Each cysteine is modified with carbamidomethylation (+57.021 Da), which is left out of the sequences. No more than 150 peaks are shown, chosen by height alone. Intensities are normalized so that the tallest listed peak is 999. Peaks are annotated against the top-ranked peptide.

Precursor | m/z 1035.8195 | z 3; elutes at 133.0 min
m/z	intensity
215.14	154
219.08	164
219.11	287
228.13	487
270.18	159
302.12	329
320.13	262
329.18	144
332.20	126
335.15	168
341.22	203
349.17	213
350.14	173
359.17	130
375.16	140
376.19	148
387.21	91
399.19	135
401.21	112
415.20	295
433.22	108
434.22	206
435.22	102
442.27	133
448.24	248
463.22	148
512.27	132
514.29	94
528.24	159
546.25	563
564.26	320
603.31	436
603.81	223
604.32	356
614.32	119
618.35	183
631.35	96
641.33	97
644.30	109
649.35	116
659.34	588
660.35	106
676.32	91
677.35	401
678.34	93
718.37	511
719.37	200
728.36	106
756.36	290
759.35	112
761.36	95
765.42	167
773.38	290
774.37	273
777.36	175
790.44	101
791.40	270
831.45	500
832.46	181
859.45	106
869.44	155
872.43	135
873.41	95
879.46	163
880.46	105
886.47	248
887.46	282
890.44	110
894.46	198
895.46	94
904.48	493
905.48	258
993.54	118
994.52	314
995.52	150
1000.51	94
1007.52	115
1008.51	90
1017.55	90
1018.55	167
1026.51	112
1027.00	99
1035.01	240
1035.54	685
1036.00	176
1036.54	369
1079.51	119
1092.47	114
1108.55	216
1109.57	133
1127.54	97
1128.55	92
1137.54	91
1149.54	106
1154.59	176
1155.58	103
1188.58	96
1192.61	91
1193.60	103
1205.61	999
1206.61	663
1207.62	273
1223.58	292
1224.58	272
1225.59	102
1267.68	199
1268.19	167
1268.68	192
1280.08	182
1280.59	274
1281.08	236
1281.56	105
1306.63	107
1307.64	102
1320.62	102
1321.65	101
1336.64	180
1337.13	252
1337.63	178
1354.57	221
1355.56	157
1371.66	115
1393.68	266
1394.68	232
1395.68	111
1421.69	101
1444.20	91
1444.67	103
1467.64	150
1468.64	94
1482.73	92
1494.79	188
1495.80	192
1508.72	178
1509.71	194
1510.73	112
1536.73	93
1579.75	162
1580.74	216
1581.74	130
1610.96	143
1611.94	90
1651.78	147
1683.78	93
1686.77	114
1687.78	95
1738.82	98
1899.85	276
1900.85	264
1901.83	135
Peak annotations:
* 335.15 = y2
* 434.22 = y3
* 604.32 = y5
* 718.37 = y6
* 831.45 = y7
* 994.52 = y8
* 1108.55 = y9
* 1205.61 = y10
* 603.31 = y10++
* 1320.62 = y11
* 1421.69 = y12
* 1536.73 = y13
* 1280.08 = y21++
* 1336.64 = y22++
* 219.08 = b2
* 320.13 = b3
* 433.22 = b4
* 1079.51 = b9
* 1192.61 = b10
* 1306.63 = b11
* 1683.78 = b14
* 1899.85 = b16
* 1188.58 = y10-NH3
* 302.12 = b3-H2O
* 415.20 = b4-H2O
* 270.18 = int. GLV
* 375.16 = int. PNY
* 376.19 = int. LFD
* 435.22 = y3 M+1
* 603.81 = y10++ M+1
* 719.37 = y6 M+1
* 832.46 = y7 M+1
* 995.52 = y8 M+1
* 1193.60 = b10 M+1
* 1206.61 = y10 M+1
* 1207.62 = y10 M+2
* 1280.59 = y21++ M+1
* 1307.64 = b11 M+1
* 1900.85 = b16 M+1
Plausible peptides:
- SMTLLFDDRINFDDTDPNYLNGLVCR as its M+1 isotope - very likely, 90%
PTMs: only the fixed ones
Elemental formula: C134H206N36O45S2
Share of listed intensity explained: 32%
From protein: VWFA domain-containing protein (NEMVEDRAFT_v1g242423, A7S2L7)
Residues: 81-106
Observed mass: 3104.437 Da (M+1 peak)
Residues whose order the peaks leave open: S1-M2, F6-R9, F12-D13, G22-L23, C25-R26

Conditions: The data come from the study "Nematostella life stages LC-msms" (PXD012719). Species sampled: Nematostella vectensis. The proteins had been digested by trypsin. Tandem mass spectra were obtained on Q Exactive by means of HCD fragmentation.